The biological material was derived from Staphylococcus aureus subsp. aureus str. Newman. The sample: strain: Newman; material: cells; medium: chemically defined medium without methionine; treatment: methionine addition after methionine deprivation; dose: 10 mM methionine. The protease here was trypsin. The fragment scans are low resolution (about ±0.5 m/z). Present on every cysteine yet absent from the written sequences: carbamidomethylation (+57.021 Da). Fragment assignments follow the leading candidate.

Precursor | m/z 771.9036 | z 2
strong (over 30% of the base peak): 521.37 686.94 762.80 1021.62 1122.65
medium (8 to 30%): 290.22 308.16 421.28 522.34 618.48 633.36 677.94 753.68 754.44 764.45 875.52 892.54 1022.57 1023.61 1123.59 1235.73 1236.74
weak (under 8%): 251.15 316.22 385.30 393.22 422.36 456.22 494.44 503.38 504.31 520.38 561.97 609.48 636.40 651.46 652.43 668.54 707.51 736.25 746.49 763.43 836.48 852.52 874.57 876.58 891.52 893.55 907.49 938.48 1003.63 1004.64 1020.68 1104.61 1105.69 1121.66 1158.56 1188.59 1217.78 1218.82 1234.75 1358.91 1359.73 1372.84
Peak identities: y3 (385.30) | y4 (521.37) | y5 (636.40) | y6 (707.51) | y7 (764.45) | y8 (892.54) | y9 (1021.62) | y10 (1122.65) | y11 (1235.73) | y12 (1372.84) | y12(2+) (686.94) | b3 (308.16) | b4 (421.28) | b5 (522.34) | b6 (651.46) | b8 (836.48) | b9 (907.49) | b10 (1022.57) | b11 (1158.56) | y4-18 (503.38) | y7-18 (746.49) | y8-18 (874.57) | y8-17 (875.52) | y9-18 (1003.63) | y10-18 (1104.61) | y11-18 (1217.78) | y12-18(2+) (677.94) | b3-18 (290.22) | b6-18 (633.36) | y11(2+) or y5-18 (618.48) | precursor-18(2+) (762.80) | b4+i (422.36) | b6+i (652.43) | y8-17+i (876.58) | y8+i (893.55) | b10+i (1023.61) | y10+i (1123.59) | y11-18+i (1218.82) | y11+i (1236.74)
Likeliest peptide: AVHLTEQGADK[Label:13C(6)15N(2)]AER[Label:13C(6)15N(4)]
Conf.: confident
Also possible: none in contention
Formula: C51[13C]12H105N15[15N]6O23; Precursor error: +0.6 ppm; Intensity explained: 83%; Bonds covered: 10 of 13; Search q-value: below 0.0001; Protein: Protein translocase subunit SecA 1 (secA1, A6QF62); Position in protein: 264-277; Organism: Staphylococcus aureus; Observed mass: 1541.793 Da; Order not fixed by the main ion series: A1-V2, A12-R14